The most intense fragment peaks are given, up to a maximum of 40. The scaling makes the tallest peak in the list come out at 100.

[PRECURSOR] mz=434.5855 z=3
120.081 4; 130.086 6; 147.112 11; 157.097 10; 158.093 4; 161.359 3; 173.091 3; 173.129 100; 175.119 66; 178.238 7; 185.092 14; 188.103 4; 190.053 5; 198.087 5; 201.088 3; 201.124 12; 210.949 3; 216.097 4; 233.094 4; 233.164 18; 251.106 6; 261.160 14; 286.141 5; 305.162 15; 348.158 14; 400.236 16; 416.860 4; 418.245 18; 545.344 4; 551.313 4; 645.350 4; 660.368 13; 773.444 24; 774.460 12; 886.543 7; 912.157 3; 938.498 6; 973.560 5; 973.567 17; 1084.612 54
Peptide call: SLQSLLDRLEK
Confidence in the match: confident
Alternatives: -
Molecular formula: C56H100N16O19
Monoisotopic mass: 1300.7351 Da
Error: -0.3 ppm
Backbone bonds with an ion: 7 of 10
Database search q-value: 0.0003
Protein match: Mannose-6-phosphate isomerase (LOC113505855, A0A7E5WWG3)
Position in protein: 201-211
Species: Trichoplusia ni
Fragment ions:
120.081 4 ?; 130.086 6 y1-NH3; 147.112 11 y1; 157.097 10 ?; 158.093 4 ?; 161.359 3 ?; 173.091 3 ?; 173.129 100 a2; 175.119 66 ?; 178.238 7 ?; 185.092 14 ?; 188.103 4 int. QS-CO; 190.053 5 ?; 198.087 5 int. QS-H2O; 201.088 3 ?; 201.124 12 b2; 210.949 3 ?; 216.097 4 int. QS; 233.094 4 ?; 233.164 18 ?; 251.106 6 ?; 261.160 14 ?; 286.141 5 ?; 305.162 15 ?; 348.158 14 ?; 400.236 16 ?; 416.860 4 ?; 418.245 18 ?; 545.344 4 y4; 551.313 4 y9²⁺; 645.350 4 ?; 660.368 13 y5; 773.444 24 y6; 774.460 12 ?; 886.543 7 y7; 912.157 3 ?; 938.498 6 ?; 973.560 5 ?; 973.567 17 y8; 1084.612 54 y9-NH3

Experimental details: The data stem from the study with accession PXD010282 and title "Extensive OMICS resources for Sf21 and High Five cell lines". Organisms in this study: Spodoptera frugiperda and Trichoplusia ni. Conditions of this sample: strain: High Five; material: cells; extract: tryptic peptides, high pH reversed-phase prefractionated; method: MaxQuant Andromeda peak list, HCD FTMS. enzyme=trypsin. These are deconvoluted peaks, so an ion of higher charge, the precursor included, can appear at its 1+ m/z.